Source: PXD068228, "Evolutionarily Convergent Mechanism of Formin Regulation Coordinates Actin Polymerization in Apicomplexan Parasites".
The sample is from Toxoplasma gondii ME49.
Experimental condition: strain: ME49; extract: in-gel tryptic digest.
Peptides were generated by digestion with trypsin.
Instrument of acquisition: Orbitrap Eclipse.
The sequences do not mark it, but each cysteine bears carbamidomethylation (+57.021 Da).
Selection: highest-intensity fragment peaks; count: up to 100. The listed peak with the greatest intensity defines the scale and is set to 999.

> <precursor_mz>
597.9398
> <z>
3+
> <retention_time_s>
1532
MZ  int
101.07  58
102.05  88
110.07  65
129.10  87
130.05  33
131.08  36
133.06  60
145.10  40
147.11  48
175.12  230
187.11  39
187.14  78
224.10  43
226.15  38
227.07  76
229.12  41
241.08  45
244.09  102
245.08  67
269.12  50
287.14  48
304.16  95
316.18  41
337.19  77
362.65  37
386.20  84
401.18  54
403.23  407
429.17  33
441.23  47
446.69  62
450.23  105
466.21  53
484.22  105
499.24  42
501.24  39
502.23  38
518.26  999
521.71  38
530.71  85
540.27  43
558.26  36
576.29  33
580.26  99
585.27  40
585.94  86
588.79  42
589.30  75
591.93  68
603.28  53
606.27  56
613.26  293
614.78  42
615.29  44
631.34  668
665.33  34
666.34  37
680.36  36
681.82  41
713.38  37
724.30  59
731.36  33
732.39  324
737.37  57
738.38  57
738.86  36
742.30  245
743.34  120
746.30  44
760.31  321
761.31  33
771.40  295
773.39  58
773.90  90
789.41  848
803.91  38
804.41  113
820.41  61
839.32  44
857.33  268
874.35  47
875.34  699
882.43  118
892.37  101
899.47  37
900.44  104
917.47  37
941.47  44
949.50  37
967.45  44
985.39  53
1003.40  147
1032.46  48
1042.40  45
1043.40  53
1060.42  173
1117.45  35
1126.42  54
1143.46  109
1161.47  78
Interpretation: EDRTEEDQGTLDVER
Match confidence: 99%
Molecular formula: C70H114N22O33 | Calculated mass: 1790.7919 Da | Precursor mass error: +3.2 ppm | Share of listed intensity explained: 70% | Bond coverage: 12 of 14 | Observed mass: 1790.798 Da
Peak assignments: 518.26 -> y4 | 789.41 -> y7 | 875.34 -> b7 | 631.34 -> y5 | 403.23 -> y3 | 732.39 -> y6 | 760.31 -> b6 | 771.40 -> y7-H2O | 613.26 -> b5-H2O | 857.33 -> b7-H2O | 742.30 -> b6-H2O | 175.12 -> y1 | 1060.42 -> b9 | 1003.40 -> b8 | 1143.46 -> b10-H2O | 484.22 -> b4-H2O | 450.23 -> y8-H2O++ | 900.44 -> y8-NH3 | 244.09 -> int(DQ) | 304.16 -> y2 | 102.05 -> a1 | 530.71 -> b9++ | 386.20 -> y3-NH3 | 1161.47 -> b10 | 227.07 -> b2-H2O | 591.93 -> p-H2O+++ | 245.08 -> b2 | 101.07 -> imm(Q) | 401.18 -> b3 | 985.39 -> b8-H2O | 1043.40 -> b9-NH3 | 287.14 -> y2-NH3 | 1042.40 -> b9-H2O | 229.12 -> int(LD) | 316.18 -> y5++ | 521.71 -> b9-H2O++ | 502.23 -> b4 | 917.47 -> y8 | 429.17 -> b7-H2O++